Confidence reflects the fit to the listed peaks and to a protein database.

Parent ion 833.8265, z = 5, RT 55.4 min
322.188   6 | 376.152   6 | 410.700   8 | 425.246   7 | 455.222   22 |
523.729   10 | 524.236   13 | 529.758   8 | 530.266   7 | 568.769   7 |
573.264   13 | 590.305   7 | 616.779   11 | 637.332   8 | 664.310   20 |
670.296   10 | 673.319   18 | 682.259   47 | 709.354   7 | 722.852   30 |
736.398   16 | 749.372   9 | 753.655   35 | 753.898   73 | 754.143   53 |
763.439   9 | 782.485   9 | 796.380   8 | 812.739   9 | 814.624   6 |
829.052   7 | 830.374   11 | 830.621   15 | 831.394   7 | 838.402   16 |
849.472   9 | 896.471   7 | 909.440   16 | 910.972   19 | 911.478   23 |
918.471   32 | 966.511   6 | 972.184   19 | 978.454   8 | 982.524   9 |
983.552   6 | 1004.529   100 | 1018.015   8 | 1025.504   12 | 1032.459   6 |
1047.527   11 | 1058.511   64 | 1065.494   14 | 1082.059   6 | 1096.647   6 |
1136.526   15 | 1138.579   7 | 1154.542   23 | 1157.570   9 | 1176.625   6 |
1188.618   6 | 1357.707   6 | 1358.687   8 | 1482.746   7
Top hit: [+42.0106]-SKGPGPGGSAASSAPPAATAQVLQAQPEKPQHYTYLKEFR (strong)
Modifications: acetylation on the N-terminus
Monoisotopic mass: 4164.1029 Da
Mass error: -1.6 ppm
Bonds covered: 11 of 39
Protein match: RING finger protein unkempt homolog (UNK, Q9C0B0)
Position in protein: 2-41
Taxon: Homo sapiens
Order not shown by the fragments: S1-A10, S12-A14, P16-T19, A20-V22, P27-E38, F39-R40
Identified fragments: 322.188 y2; 410.700 b10-H2O(2+); 455.222 b11(2+); 568.769 b14-H2O(2+); 749.372 b9-H2O; 796.380 b19(2+); 838.402 b10; 909.440 b11; 918.471 y14(2+); 972.184 y25(3+); 978.454 b12-H2O; 982.524 y15(2+); 1004.529 y26(3+); 1018.015 y16(2+); 1065.494 b13-H2O; 1082.059 y17(2+); 1136.526 b14-H2O; 1138.579 y18(2+); 1154.542 b14

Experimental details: Sample from Homo sapiens. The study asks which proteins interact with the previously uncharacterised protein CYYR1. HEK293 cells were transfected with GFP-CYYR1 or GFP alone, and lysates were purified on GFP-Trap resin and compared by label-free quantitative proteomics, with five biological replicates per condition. Protein digestion was performed with trypsin. Precursors were fragmented using HCD; instrument: Q Exactive HF-X.